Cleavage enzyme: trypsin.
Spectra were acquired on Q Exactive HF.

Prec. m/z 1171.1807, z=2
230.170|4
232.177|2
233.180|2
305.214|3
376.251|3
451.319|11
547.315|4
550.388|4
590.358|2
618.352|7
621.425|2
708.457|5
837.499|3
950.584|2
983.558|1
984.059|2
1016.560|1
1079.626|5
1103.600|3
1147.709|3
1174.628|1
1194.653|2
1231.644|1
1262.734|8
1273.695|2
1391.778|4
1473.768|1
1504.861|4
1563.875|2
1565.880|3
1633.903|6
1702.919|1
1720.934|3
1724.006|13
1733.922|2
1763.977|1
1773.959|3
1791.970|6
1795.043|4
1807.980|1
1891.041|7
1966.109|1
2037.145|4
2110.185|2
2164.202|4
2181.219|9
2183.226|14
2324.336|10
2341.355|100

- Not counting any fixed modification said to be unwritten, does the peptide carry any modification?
  Yes. Modification(s): a TMTpro tag on the N-terminus, a TMTpro tag on K6 and a TMTpro tag on K14.

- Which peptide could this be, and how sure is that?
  {"[TMTpro]-AGNAPK[TMTpro]DEIESAVK[TMTpro]": "99%"}

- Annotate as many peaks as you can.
  451.319 = y1 | 550.388 = y2 | 621.425 = y3 | 708.457 = y4 | 837.499 = y5 | 950.584 = y6 | 1079.626 = y7 | 1194.653 = y8 | 1724.006 = y10 | 1795.043 = y11 | 1966.109 = y13 | 983.558 = y13 2+ | 376.251 = b1 | 547.315 = b3 | 618.352 = b4 | 1147.709 = b6 | 1262.734 = b7 | 1391.778 = b8 | 1504.861 = b9 | 1633.903 = b10 | 1720.934 = b11 | 1791.970 = b12 | 1891.041 = b13 | 1702.919 = b11-H2O | 1773.959 = b12-H2O | 590.358 = a4 | 1763.977 = a12 | 2341.355 = precursor | 1016.560 = int. PK[TMTpro]DEIE | 305.214 = whole tag | 984.059 = y13 2+ isotope

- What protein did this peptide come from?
  Tryptophan--tRNA ligase, cytoplasmic (Wars1, Q6P7B0), residues 32 to 45 (not unique: other genes encoding it, 1).